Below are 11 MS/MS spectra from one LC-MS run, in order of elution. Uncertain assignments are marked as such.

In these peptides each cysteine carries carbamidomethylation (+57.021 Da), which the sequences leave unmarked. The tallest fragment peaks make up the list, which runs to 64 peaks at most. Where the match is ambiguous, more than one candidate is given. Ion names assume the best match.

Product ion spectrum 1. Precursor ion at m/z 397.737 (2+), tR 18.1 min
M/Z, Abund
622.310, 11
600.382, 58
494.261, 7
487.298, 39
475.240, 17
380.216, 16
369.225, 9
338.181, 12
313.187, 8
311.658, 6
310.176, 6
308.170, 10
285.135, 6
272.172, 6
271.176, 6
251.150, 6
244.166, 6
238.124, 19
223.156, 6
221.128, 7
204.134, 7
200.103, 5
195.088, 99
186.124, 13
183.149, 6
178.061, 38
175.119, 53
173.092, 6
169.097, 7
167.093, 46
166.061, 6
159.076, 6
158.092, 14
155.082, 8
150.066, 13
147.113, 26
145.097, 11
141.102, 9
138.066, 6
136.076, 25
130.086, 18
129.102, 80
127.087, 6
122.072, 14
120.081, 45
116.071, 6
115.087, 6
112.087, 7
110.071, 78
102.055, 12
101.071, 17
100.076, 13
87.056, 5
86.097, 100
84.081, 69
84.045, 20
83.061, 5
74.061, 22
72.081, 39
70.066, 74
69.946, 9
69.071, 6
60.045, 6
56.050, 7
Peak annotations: 175.119 = y1 | 487.298 = y4 | 600.382 = y5 | 369.225 = y6++ | 195.088 = b2 | 308.170 = b3 | 158.092 = y1-NH3 | 271.176 = y2-NH3 | 167.093 = a2 | 313.187 = int LAQ | 84.045 = immonium Q-NH3 | 86.097 = immonium L/I | 101.071 = immonium Q | 110.071 = immonium H | 112.087 = immonium R-NH3
Peptide call: GHLAQLR
Assignment confidence: 98%
Formula: C34H59N13O9 | Species: Homo sapiens | Neutral mass: 793.459 Da

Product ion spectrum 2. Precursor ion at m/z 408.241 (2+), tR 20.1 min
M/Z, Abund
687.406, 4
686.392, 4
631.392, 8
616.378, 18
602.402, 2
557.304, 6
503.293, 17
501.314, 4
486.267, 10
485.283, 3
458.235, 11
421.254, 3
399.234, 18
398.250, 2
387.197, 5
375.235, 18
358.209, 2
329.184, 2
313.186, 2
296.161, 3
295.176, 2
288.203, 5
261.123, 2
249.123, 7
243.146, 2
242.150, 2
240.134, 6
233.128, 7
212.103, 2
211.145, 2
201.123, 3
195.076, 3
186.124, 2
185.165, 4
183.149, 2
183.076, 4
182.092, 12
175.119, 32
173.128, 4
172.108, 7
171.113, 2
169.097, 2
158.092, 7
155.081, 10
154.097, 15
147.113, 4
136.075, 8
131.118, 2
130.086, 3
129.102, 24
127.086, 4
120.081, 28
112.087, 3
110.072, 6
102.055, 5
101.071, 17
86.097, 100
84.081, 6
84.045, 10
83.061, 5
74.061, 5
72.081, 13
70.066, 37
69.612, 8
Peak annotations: 175.119 = y1 | 288.203 = y2 | 375.235 = y3 | 503.293 = y4 | 616.378 = y5 | 313.186 = b3 | 158.092 = y1-NH3 | 358.209 = y3-NH3 | 485.283 = y4-H2O | 486.267 = y4-NH3 | 243.146 = y4-H2O++ | 182.092 = b2-H2O | 183.076 = b2-NH3 | 295.176 = b3-H2O | 296.161 = b3-NH3 | 101.071 = a1 | 172.108 = a2 | 399.234 = prec-H2O++ | 173.128 = int SL-CO | 201.123 = int SL | 242.150 = int LQ | 329.184 = int LQS | 84.045 = immonium Q-NH3 | 86.097 = immonium L/I | 112.087 = immonium R-NH3
Peptide call: QALQSLR
Assignment confidence: 99%
Formula: C34H62N12O11 | Species: Homo sapiens | Neutral mass: 814.467 Da

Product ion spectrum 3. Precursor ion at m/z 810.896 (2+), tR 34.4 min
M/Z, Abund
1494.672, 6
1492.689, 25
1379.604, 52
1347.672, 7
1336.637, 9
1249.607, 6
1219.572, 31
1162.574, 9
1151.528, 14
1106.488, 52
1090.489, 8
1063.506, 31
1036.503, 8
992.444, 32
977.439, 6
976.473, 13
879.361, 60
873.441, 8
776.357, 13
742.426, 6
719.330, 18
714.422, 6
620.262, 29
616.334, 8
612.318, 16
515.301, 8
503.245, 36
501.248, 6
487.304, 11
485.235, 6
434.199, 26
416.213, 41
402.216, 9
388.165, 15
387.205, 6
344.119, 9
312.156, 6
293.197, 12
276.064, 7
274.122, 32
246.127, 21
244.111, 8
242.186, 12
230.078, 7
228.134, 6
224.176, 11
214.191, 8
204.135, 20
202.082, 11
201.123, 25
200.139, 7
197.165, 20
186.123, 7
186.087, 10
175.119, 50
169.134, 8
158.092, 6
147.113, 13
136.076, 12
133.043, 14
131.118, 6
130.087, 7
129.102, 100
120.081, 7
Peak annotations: 175.119 = y1 | 434.199 = y4 | 620.262 = y6 | 719.330 = y7 | 879.361 = y8 | 992.444 = y9 | 1106.488 = y10 | 1219.572 = y11 | 1379.604 = y12 | 1492.689 = y13 | 242.186 = b2 | 402.216 = b3 | 515.301 = b4 | 742.426 = b6 | 158.092 = y1-NH3 | 224.176 = b2-H2O | 612.318 = b5-NH3 | 214.191 = a2 | 487.304 = a4 | 200.139 = int LN-CO | 228.134 = int LN | 246.127 = int LC-CO | 274.122 = int LC | 387.205 = int LCL | 388.165 = int CLN | 501.248 = int LCLN | 133.043 = immonium C(cam)
Peptide call: KLCLNICVGESGDR
Assignment confidence: 99%
Formula: C65H113N21O23S2 | Species: Homo sapiens | Neutral mass: 1619.777 Da
Probably mixed in: GDNSSVSSLCISPDGK/2 at m/z 811.87, with 147.113 = y1 | 204.135 = y2 | 416.213 = y4 | 503.245 = y5 | 776.357 = y7 | 976.473 = y9 | 1063.506 = y10 | 1162.574 = y11 | 1249.607 = y12 | 1336.637 = y13

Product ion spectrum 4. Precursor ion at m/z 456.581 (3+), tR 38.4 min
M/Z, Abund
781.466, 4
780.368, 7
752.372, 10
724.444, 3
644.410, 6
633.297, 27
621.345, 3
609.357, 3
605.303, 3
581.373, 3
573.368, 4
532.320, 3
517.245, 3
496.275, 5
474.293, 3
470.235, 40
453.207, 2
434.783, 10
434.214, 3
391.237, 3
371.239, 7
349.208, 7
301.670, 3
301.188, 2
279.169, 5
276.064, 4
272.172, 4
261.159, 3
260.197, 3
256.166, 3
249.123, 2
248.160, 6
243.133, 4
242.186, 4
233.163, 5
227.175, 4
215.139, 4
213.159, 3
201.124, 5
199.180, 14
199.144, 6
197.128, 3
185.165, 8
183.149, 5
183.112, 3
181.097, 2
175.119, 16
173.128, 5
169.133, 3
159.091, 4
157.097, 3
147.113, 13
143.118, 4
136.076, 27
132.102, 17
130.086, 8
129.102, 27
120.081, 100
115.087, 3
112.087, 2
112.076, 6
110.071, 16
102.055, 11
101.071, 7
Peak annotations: 147.113 = y1 | 248.160 = y2 | 349.208 = y3 | 496.275 = y4 | 609.357 = y5 | 242.186 = b2 | 517.245 = b4 | 129.102 = y1-H2O | 130.086 = y1-NH3 | 102.055 = immonium E | 120.081 = immonium F
Peptide call: LKDCIELFTTK
Assignment confidence: 99%
Formula: C61H102N14O19S | Species: Homo sapiens | Neutral mass: 1366.721 Da

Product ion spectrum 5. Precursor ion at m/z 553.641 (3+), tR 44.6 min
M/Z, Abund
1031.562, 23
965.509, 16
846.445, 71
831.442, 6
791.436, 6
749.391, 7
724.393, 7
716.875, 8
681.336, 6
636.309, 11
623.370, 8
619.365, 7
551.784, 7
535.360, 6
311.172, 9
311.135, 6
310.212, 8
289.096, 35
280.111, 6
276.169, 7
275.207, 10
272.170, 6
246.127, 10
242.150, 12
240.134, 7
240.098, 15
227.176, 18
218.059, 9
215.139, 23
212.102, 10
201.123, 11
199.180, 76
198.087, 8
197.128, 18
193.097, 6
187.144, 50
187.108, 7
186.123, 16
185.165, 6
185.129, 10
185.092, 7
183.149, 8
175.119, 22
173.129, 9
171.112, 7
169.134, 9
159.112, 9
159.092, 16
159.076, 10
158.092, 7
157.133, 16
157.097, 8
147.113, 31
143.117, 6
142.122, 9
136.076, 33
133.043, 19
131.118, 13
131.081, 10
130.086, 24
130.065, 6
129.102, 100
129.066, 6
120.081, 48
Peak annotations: 175.119 = y1 | 636.309 = y5 | 749.391 = y6 | 846.445 = y7 | 1031.562 = y9 | 716.875 = y13++ | 227.176 = b2 | 158.092 = y1-NH3 | 199.180 = a2 | 242.150 = int IAG | 289.096 = int AGC | 120.081 = immonium F | 133.043 = immonium C(cam)
Peptide call: LIAGCIGKPLGEQFR
Assignment confidence: 90%
Formula: C74H123N21O20S | Species: Homo sapiens | Neutral mass: 1657.901 Da

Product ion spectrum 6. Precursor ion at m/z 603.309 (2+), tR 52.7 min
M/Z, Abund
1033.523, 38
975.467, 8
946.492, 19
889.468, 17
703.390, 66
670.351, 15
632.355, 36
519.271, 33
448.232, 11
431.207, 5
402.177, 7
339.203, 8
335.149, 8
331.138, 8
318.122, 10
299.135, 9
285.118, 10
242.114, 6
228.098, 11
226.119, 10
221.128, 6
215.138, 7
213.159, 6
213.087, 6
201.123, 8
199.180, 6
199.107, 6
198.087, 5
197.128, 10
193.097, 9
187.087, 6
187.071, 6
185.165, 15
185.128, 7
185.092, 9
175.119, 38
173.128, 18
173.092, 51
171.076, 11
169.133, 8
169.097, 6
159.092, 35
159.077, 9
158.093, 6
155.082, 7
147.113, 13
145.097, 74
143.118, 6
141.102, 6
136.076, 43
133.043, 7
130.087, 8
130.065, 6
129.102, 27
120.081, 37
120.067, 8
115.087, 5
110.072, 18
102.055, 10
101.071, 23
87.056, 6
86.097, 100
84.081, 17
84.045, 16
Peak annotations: 175.119 = y1 | 335.149 = y2 | 448.232 = y3 | 519.271 = y4 | 632.355 = y5 | 703.390 = y6 | 889.468 = y7 | 946.492 = y8 | 1033.523 = y9 | 173.092 = b2 | 158.093 = y1-NH3 | 318.122 = y2-NH3 | 431.207 = y3-NH3 | 155.082 = b2-H2O | 242.114 = b3-H2O | 299.135 = b4-H2O | 145.097 = a2 | 159.077 = int AS | 185.128 = int AL | 331.138 = int SGW | 402.177 = int ASGW | 86.097 = immonium L/I | 133.043 = immonium C(cam) | 159.092 = immonium W
Peptide call: TASGWALALCR
Assignment confidence: 99%
Formula: C52H84N16O15S | Species: Homo sapiens | Neutral mass: 1204.603 Da

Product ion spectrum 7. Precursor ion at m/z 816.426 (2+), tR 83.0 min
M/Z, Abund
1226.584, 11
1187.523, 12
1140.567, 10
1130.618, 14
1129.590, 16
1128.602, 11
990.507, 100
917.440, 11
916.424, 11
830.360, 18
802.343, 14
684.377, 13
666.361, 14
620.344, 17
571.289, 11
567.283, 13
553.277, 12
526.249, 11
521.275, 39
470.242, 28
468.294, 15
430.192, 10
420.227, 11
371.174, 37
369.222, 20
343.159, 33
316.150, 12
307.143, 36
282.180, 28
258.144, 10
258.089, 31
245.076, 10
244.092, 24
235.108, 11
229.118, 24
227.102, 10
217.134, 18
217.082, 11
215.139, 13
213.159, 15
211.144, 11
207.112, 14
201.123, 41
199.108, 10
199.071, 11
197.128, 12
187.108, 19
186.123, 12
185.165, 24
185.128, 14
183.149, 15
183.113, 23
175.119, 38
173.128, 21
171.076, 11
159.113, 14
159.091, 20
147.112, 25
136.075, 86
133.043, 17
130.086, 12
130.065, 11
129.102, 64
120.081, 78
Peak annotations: 147.112 = y1 | 307.143 = y2 | 420.227 = y3 | 521.275 = y4 | 620.344 = y5 | 990.507 = y8 | 201.123 = b2 | 129.102 = y1-H2O | 130.086 = y1-NH3 | 183.113 = b2-H2O | 282.180 = b3-H2O | 526.249 = b5-NH3 | 173.128 = a2 | 316.150 = int SVE | 343.159 = int VEN | 371.174 = int PCI | 430.192 = int SVEN | 470.242 = int VPCI | 571.289 = int PCIVT | 684.377 = int PCIVTL | 133.043 = immonium C(cam)
Peptide call: LSVENVPCIVTLCK
Assignment confidence: 99%
Formula: C70H122N18O22S2 | Species: Homo sapiens | Neutral mass: 1630.837 Da

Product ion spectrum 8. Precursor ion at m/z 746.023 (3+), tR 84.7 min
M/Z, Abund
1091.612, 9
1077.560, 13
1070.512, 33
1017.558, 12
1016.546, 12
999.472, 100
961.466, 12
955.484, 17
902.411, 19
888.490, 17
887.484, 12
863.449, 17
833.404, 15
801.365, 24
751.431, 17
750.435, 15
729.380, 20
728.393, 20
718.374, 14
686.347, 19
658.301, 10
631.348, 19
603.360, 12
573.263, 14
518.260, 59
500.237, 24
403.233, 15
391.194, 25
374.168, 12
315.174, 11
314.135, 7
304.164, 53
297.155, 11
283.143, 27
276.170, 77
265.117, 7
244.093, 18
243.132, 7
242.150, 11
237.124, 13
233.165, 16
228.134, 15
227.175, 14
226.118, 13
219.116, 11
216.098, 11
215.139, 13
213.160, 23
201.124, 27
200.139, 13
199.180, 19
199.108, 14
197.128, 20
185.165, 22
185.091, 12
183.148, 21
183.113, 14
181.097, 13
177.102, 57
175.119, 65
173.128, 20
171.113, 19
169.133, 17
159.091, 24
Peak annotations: no assignments
Peptide call: unidentified
Neutral mass: 2235.047 Da

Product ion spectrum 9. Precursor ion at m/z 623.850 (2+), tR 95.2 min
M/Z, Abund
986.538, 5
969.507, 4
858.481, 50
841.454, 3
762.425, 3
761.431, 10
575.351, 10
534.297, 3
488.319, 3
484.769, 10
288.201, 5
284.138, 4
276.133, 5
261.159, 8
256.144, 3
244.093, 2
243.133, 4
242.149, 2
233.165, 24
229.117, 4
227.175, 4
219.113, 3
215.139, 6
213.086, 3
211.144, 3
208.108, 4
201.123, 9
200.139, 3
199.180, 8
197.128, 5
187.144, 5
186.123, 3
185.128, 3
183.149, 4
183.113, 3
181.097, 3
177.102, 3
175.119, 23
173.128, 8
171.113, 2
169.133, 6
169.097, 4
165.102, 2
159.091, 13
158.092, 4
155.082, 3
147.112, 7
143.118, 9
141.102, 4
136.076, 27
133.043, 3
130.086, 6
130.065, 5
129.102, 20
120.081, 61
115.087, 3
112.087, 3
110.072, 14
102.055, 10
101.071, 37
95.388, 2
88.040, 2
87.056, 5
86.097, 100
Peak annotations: 175.119 = y1 | 288.201 = y2 | 488.319 = y4 | 575.351 = y5 | 761.431 = y6 | 858.481 = y7 | 986.538 = y8 | 261.159 = b2 | 158.092 = y1-NH3 | 841.454 = y7-NH3 | 969.507 = y8-NH3 | 484.769 = y8-H2O++ | 233.165 = a2 | 173.128 = int SL-CO | 183.113 = int SL-H2O | 199.180 = int LL-CO | 201.123 = int SL | 227.175 = int LL | 256.144 = int PW-CO | 276.133 = int FQ | 284.138 = int PW | 86.097 = immonium L/I | 101.071 = immonium Q | 112.087 = immonium R-NH3 | 120.081 = immonium F | 159.091 = immonium W
Peptide call: LFQPWSSLLR
Assignment confidence: 99%
Formula: C60H91N15O14 | Species: Homo sapiens | Neutral mass: 1245.685 Da

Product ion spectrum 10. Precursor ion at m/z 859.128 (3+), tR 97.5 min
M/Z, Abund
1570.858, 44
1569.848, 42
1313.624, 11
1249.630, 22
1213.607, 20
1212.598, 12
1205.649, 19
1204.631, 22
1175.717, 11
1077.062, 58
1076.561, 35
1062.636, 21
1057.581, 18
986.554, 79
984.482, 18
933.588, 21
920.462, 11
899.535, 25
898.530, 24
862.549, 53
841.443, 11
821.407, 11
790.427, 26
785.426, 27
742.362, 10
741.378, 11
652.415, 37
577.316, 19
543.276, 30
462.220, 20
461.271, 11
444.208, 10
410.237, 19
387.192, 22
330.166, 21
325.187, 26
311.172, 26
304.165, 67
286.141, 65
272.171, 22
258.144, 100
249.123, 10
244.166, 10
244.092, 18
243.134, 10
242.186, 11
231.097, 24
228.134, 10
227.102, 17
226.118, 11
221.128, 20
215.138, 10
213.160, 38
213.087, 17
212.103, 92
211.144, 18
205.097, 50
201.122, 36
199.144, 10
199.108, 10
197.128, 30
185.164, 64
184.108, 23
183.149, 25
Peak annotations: 272.171 = y2 | 652.415 = y6 | 862.549 = y8 | 933.588 = y9 | 1062.636 = y10 | 1175.717 = y11 | 1569.848 = y14 | 785.426 = y14++ | 1076.561 = y20++ | 213.160 = b2 | 185.164 = a2 | 244.092 = int GEG | 325.187 = int LPN | 1077.062 = y20++ 13C | 1570.858 = y14 13C
Peptide call: VLPNPEGEGLPHCLEAPLPAVLPR
Assignment confidence: 90%
Formula: C116H187N31O33S | Species: Homo sapiens | Neutral mass: 2574.362 Da

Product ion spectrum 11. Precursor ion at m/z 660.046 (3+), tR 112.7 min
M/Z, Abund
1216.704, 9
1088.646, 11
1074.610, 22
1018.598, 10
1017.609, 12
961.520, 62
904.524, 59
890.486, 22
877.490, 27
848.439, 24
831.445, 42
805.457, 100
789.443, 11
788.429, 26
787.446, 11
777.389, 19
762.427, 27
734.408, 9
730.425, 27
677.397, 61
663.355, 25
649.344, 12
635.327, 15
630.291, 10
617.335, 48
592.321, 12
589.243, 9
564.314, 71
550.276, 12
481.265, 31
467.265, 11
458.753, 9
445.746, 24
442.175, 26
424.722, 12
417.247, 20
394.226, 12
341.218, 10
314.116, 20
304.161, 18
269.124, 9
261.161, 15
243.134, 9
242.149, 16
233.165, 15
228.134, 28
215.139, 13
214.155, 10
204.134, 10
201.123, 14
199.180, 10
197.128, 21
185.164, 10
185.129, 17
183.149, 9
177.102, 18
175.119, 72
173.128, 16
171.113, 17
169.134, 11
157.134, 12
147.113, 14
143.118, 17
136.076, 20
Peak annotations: 175.119 = y1 | 304.161 = y2 | 417.247 = y3 | 564.314 = y4 | 677.397 = y5 | 805.457 = y6 | 904.524 = y7 | 1017.609 = y8 | 1088.646 = y9 | 1216.704 = y10 | 171.113 = b2 | 228.134 = b3 | 592.321 = b6 | 663.355 = b7 | 762.427 = b8 | 890.486 = b9 | 445.746 = b9++ | 961.520 = b10 | 481.265 = b10++ | 1074.610 = b11 | 787.446 = y6-H2O | 788.429 = y6-NH3 | 394.226 = y6-H2O++ | 143.118 = a2 | 157.134 = int AL-CO | 185.129 = int AL | 214.155 = int QL-CO | 215.139 = int LE-CO | 233.165 = int LF-CO | 242.149 = int QL | 243.134 = int LE | 261.161 = int LF | 341.218 = int LVQ
Peptide call: IGGQVHAVQALVQLFLER
Assignment confidence: 99%
Formula: C90H148N26O24 | Species: Homo sapiens | Neutral mass: 1977.116 Da

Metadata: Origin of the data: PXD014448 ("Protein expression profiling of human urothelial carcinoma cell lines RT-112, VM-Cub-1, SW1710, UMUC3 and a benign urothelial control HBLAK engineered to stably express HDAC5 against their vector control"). Sampled organism(s): Homo sapiens. Sample details: strain: UM-UC-3; material: cultured cells; genotype: HDAC5 overexpression (lentiviral); health: urothelial carcinoma; medium: DMEM GlutaMAX with 10% fetal calf serum. Digestion enzyme: trypsin. Spectra were acquired by HCD fragmentation; the instrument was Q Exactive.